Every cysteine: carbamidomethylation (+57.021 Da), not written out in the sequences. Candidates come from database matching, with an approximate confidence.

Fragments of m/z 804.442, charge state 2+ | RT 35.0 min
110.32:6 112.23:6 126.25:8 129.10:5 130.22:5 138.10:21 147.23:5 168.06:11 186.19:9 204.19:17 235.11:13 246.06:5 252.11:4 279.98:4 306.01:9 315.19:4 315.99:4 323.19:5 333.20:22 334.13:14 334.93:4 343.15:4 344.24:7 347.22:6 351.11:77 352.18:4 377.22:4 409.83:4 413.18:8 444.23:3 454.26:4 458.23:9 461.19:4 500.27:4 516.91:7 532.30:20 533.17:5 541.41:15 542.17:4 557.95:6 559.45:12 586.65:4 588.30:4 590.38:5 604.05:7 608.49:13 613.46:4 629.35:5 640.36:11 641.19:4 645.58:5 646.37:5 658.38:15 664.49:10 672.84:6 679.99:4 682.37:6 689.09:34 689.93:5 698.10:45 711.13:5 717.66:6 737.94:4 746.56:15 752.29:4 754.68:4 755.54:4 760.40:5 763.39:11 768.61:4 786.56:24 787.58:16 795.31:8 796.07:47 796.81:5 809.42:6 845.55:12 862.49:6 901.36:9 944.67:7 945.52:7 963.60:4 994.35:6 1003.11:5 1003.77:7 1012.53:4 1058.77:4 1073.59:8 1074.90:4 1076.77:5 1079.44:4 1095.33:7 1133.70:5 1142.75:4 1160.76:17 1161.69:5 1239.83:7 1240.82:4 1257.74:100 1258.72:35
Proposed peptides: {"VNHPSEVVTIGQTVK": "99%"}
PTMs: none | Monoisotopic mass: 1606.8679 Da | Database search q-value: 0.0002 | Protein: 30S ribosomal protein S1 (rpsA, A0A1S1P200) | Location: 238-252 | Precursor neutral mass: 1606.869 Da
Annotated peaks:
y1-H2O: 129.10
y1: 147.23
a2: 186.19
y2: 246.06
a3: 323.19
b3-H2O: 333.20
y3: 347.22
b3: 351.11
b3 M+1: 352.18
y4-NH3: 458.23
y5: 532.30
y5 M+1: 533.17
y6: 645.58
b6: 664.49
y13-H2O++: 689.09
y13++: 698.10
y7: 746.56
b7: 763.39
precursor-H2O++: 795.31
y8: 845.55
b8: 862.49
y9: 944.67
b9: 963.60
y10: 1073.59
b10: 1076.77
b11: 1133.70
y11-H2O: 1142.75
y11: 1160.76
y11 M+1: 1161.69
y12: 1257.74
y12 M+1: 1258.72

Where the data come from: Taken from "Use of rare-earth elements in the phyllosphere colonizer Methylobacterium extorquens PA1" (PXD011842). Sample origin: Methylorubrum extorquens PA1. The sample: strain: PA1; material: bacterial cells. Protein cleavage by trypsin. MS2 spectra: HCD, acquired on Orbitrap Fusion. Expect fragment mass errors of up to 0.5 m/z.